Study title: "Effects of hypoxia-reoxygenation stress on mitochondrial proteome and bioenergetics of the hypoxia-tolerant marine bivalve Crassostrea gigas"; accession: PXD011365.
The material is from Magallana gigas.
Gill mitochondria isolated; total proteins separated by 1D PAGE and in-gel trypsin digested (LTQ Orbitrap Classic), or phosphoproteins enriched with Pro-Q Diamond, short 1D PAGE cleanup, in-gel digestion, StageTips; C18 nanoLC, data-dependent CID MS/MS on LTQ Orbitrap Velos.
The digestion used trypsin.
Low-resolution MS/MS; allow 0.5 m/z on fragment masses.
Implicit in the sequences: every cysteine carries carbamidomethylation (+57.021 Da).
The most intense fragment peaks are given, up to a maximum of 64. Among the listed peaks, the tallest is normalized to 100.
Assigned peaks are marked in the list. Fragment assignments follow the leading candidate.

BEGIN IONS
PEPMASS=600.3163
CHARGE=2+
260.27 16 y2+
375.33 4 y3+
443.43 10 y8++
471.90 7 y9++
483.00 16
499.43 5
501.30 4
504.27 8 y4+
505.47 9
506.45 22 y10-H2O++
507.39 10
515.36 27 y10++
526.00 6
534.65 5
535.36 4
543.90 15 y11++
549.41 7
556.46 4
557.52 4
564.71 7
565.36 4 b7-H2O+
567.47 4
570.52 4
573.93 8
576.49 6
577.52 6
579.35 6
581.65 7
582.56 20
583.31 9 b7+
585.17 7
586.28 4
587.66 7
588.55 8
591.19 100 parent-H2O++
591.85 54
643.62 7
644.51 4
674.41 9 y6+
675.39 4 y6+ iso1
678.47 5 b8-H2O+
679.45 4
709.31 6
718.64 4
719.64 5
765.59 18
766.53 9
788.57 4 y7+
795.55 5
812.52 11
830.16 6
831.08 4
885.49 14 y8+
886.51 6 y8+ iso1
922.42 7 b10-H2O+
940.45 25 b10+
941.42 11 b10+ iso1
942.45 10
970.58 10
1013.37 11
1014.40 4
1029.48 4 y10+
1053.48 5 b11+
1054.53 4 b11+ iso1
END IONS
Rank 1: LGSGPNGIEDIK [very high]
PTMs: none
Chemical formula: C51H86N14O19
Calculated mass: 1198.6194 Da
Error: -1.1 ppm
Matched intensity: 48%
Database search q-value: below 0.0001
Stretches of unproven order: none